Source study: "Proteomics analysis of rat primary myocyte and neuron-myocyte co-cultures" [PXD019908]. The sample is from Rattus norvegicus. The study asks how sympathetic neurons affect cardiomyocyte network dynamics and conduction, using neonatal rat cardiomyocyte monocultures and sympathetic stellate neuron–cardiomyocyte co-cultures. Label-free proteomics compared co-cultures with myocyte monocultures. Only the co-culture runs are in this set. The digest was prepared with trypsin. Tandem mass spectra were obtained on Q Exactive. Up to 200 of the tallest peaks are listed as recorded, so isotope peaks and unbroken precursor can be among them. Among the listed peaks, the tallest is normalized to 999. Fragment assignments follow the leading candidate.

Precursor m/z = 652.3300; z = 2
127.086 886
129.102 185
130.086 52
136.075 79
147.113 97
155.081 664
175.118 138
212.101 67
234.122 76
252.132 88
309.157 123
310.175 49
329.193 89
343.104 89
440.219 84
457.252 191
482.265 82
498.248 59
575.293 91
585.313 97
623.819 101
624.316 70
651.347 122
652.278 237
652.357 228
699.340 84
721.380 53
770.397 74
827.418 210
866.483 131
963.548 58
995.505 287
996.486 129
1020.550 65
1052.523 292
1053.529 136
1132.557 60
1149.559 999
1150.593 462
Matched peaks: 127.09 [a2] | 155.08 [b2] | 175.12 [y1] | 234.12 [b3-H2O] | 252.13 [b3] | 309.16 [b4] | 440.22 [y4-NH3] | 457.25 [y4] | 498.25 [y11++] | 575.29 [y13++] | 585.31 [y6] | 623.82 [y14++] | 624.32 [y14++ 13C] | 699.34 [y7] | 770.40 [y8] | 827.42 [y9] | 995.51 [y11] | 1052.52 [y12] | 1053.53 [y12 13C] | 1132.56 [y13-NH3] | 1149.56 [y13]
Peptide call: GPPGPAGANGAPGQR (confidence 0.99)
Modifications: none
Formula: C54H86N20O18
Calculated mass: 1302.6429 Da
Error: +2.0 ppm
Share of listed intensity explained: 68%
Cleavages seen: 10 of 14
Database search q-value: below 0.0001
Measured neutral mass: 1302.645 Da